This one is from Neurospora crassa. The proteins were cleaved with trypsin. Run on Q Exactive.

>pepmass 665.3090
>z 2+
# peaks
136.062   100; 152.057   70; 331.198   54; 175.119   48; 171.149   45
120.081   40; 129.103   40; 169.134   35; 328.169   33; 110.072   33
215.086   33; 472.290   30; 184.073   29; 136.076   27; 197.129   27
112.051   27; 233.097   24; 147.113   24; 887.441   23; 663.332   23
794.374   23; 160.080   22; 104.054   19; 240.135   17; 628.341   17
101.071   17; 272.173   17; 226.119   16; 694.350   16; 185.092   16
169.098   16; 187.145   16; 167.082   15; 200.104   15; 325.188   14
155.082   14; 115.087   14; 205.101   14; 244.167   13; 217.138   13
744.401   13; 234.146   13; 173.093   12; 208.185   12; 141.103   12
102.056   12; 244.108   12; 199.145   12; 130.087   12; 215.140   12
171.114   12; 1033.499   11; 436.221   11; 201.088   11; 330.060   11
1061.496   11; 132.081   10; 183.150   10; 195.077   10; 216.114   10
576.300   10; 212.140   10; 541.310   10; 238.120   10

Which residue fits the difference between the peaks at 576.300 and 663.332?
The observed gap, 87.032, agrees with the residue mass of serine (S), 87.032.

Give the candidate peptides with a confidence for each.
VVS[Phospho]GLMSSSAPSK
Assignment confidence: 0.99

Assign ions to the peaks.
y1+: 147.113
y2+: 234.146
y3+: 331.198
y6+: 576.300
y7+: 663.332
y8+: 794.374
b2+: 199.145
y1-H2O+: 129.103
y1-NH3+: 130.087
y11-H3PO4+: 1033.499
b4-H3PO4+: 325.188
a2+: 171.149
M immonium: 104.054

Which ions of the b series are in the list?
b2.

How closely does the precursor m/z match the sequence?
The mass error is -1.0 ppm, as the calculated m/z is 665.3096.